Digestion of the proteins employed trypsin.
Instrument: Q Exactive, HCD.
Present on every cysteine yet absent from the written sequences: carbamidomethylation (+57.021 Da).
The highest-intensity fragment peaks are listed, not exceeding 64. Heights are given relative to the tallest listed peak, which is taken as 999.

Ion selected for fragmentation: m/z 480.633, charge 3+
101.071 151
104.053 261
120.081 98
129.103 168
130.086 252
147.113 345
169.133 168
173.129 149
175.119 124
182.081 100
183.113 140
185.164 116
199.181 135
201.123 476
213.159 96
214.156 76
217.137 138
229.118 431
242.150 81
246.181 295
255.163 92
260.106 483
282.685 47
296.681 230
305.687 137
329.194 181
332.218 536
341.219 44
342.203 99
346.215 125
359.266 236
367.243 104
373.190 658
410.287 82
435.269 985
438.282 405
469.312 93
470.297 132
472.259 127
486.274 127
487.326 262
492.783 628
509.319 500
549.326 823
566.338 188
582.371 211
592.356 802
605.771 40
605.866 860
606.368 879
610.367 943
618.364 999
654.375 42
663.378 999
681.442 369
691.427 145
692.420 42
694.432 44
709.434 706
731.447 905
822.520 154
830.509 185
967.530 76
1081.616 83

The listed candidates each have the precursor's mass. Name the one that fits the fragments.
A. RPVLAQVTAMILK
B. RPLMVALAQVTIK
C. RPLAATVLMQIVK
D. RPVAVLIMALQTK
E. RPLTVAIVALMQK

Answer: C

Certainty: 0.99
Fragment ions:
m/z 101.071: Imm-Q
m/z 104.053: Imm-M
m/z 129.103: y1-H2O
m/z 130.086: y1-NH3
m/z 147.113: y1
m/z 173.129: internal-TV-CO
m/z 175.119: b3-H2O²⁺
m/z 183.113: internal-TV-H2O
m/z 185.164: internal-VL-CO
m/z 201.123: internal-TV
m/z 213.159: internal-VL
m/z 214.156: internal-QI-CO
m/z 242.150: internal-QI
m/z 246.181: y2
m/z 255.163: b5²⁺
m/z 260.106: internal-MQ
m/z 296.681: b6-H2O²⁺
m/z 305.687: b6²⁺
m/z 341.219: internal-QIV
m/z 346.215: b7-H2O²⁺
m/z 359.266: y3
m/z 367.243: b3
m/z 373.190: internal-LMQ
m/z 410.287: a4
m/z 438.282: b4
m/z 469.312: y4-H2O
m/z 470.297: y4-NH3
m/z 472.259: internal-VLMQ
m/z 486.274: internal-LMQI
m/z 487.326: y4
m/z 509.319: b5
m/z 582.371: a6
m/z 592.356: b6-H2O
m/z 610.367: b6
m/z 618.364: y5
m/z 681.442: a7
m/z 691.427: b7-H2O
m/z 709.434: b7
m/z 731.447: y6
m/z 822.520: b8
m/z 830.509: y7
m/z 1081.616: b10